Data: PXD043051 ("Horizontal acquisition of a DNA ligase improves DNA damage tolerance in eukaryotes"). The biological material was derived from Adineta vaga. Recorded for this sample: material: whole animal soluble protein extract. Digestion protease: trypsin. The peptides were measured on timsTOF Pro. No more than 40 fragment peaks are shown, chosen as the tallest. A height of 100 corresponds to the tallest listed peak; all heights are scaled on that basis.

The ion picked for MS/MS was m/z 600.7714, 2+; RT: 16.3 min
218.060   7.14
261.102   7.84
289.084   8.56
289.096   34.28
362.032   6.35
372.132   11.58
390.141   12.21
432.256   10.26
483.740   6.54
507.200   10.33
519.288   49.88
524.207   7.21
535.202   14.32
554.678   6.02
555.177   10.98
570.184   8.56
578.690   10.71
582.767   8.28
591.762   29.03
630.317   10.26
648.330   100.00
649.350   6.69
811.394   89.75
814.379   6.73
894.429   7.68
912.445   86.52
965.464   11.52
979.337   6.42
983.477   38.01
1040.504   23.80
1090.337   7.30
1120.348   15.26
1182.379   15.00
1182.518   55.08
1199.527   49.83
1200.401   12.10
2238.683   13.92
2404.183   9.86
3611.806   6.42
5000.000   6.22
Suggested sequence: C[Carbamidomethyl]GATYESGSLR [99%]
Molecular formula: C48H77N15O19S; Error: +3.5 ppm; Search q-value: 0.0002; Residues whose order the peaks leave open: G8-R11
Annotated peaks: y6 at 648.330, y7 at 811.394, y8 at 912.445, y5 at 519.288, y9 at 983.477, b3 at 289.096, p-H2O++ at 591.762, y10 at 1040.504, b5-H2O at 535.202, b4 at 390.141, b4-H2O at 372.132, y9-H2O at 965.464, y4 at 432.256, y6-H2O at 630.317, a3 at 261.102, y8-H2O at 894.429, b2 at 218.060